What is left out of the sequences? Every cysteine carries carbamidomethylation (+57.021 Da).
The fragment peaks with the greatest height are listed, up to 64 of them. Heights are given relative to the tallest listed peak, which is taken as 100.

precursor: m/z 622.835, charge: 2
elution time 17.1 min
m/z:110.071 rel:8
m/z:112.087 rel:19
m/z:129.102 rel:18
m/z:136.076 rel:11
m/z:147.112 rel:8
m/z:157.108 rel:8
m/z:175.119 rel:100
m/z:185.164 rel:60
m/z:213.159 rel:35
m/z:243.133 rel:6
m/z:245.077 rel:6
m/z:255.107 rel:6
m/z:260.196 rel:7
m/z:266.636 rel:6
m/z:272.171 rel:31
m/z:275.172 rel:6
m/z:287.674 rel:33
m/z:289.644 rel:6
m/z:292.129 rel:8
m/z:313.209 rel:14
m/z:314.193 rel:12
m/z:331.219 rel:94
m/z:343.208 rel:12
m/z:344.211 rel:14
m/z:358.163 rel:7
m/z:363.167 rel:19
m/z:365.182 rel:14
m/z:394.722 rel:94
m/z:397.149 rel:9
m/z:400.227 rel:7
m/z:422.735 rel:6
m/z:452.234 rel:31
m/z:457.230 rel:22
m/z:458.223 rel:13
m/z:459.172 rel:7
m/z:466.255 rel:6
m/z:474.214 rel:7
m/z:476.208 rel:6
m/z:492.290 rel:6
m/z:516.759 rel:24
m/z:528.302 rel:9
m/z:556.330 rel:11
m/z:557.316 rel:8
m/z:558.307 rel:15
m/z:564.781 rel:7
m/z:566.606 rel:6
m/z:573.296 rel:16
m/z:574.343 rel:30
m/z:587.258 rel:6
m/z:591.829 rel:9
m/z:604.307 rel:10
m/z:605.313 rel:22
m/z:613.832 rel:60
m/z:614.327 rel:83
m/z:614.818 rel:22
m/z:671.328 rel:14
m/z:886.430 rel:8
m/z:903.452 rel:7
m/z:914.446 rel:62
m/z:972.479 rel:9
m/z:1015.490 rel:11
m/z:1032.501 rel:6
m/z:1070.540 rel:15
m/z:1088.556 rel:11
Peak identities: 175.12 is y1 +R, 331.22 is y2 +R, 574.34 is y4 +KD, 394.72 is y6^2+ +VD, 903.45 is y7 +D, 452.23 is y7^2+, 1032.50 is y8 +E, 516.76 is y8^2+, 573.30 is y9^2+ +I, 213.16 is b2 +VI, 457.23 is b4 +ED, 671.33 is b6 +VD, 914.45 is b8 +KD, 1070.54 is b9 +R, 157.11 is y1-18, 313.21 is y2-18, 314.19 is y2-17, 556.33 is y4-18, 557.32 is y4-17, 886.43 is y7-17, 1015.49 is y8-17, 564.78 is y9-17^2+, 185.16 is a2, 613.83 is precursor-18^2+, 614.33 is precursor-17^2+, 243.13 is internal IE, 245.08 is internal ED, 358.16 is internal IED, 400.23 is internal KDR, 458.22 is internal DVDK, 459.17 is internal EDVD, 112.09 is imm(R-17)
Top hit: VIEDVDKDRR
Confidence in the match: near certain
Other contenders: nothing close
Monoisotopic mass: 1243.6521 Da
Intensity explained: 71%
Source protein: Cullin-1 (AXG93_2167s1120, A0A176W563)
Residues: 757-766
Residues the ladder does not order: V5-D6, K7-D8

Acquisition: Sample: Marchantia polymorpha. Experimental condition: run type: fraction series; material: thallus with rhizoids; pooled conditions: Tak-1, Tak-2, Mpfer-1, Mpmri-1; extract: strong cation exchange fractionation; fraction: SCX fraction 8. Digestion: trypsin. Acquisition details: instrument Q Exactive Plus, fragmentation HCD.